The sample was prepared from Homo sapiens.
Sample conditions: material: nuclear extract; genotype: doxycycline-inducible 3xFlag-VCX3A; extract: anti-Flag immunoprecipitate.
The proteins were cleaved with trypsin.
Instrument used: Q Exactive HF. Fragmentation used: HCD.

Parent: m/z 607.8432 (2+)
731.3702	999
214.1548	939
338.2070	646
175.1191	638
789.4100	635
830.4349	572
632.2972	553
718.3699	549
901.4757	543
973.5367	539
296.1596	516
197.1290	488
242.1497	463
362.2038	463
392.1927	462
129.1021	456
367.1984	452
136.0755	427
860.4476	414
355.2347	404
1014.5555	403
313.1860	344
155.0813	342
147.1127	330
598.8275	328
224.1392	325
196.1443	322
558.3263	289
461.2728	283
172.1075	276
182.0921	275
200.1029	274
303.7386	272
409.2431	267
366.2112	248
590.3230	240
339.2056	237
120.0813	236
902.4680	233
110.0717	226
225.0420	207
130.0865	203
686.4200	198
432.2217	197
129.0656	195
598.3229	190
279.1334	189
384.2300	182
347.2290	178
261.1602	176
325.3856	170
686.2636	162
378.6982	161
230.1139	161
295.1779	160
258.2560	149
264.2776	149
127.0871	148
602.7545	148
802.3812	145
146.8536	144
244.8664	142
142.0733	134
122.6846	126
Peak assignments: 147.11 (y1 +K) | 362.20 (y3 +NT) | 461.27 (y4 +V) | 718.37 (y7 +GAE) | 789.41 (y8 +A) | 860.45 (y9 +A) | 973.54 (y10 +L) | 242.15 (b2 +QL) | 355.23 (b3 +L) | 129.10 (y1-18) | 130.09 (y1-17) | 224.14 (b2-18) | 338.21 (b3-17) | 409.24 (b4-17) | 214.15 (a2) | 200.10 (AAG internal) | 313.19 (LAAG internal)
Best match: QLLAAGAEVNTK (prob. 0.99)
Monoisotopic mass: 1213.6667 Da
Mass error: +4.3 ppm
Share of listed intensity explained: 36%
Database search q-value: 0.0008
From protein: Ankyrin repeat domain-containing protein 11 (ANKRD11, Q6UB99)
Protein positions: 219-230
Order taken from the database: Q1-L2, G6-E8, N10-T11